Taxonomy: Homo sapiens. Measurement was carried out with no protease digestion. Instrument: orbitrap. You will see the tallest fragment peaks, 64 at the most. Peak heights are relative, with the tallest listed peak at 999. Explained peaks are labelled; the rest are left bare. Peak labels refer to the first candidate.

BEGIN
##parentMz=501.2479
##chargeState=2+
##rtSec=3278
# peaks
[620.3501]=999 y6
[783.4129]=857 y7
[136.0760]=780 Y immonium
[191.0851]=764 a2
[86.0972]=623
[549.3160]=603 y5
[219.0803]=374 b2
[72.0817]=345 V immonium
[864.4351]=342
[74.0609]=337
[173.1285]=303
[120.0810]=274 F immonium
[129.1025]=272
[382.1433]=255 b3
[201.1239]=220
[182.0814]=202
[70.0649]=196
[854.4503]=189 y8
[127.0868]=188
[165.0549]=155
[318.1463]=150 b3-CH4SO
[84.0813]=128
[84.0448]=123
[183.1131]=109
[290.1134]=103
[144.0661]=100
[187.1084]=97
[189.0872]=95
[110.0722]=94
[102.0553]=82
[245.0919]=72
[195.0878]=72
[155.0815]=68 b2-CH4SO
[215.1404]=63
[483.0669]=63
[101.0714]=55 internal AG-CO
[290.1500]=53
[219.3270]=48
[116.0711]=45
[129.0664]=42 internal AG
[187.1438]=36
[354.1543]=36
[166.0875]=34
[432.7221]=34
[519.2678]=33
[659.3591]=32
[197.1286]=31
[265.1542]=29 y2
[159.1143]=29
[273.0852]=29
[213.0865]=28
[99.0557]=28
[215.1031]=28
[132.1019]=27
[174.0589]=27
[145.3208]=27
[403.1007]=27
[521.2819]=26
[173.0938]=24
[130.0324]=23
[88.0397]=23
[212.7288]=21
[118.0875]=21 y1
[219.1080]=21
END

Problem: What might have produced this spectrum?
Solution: M[+15.9949]AYAGARFV - 0.99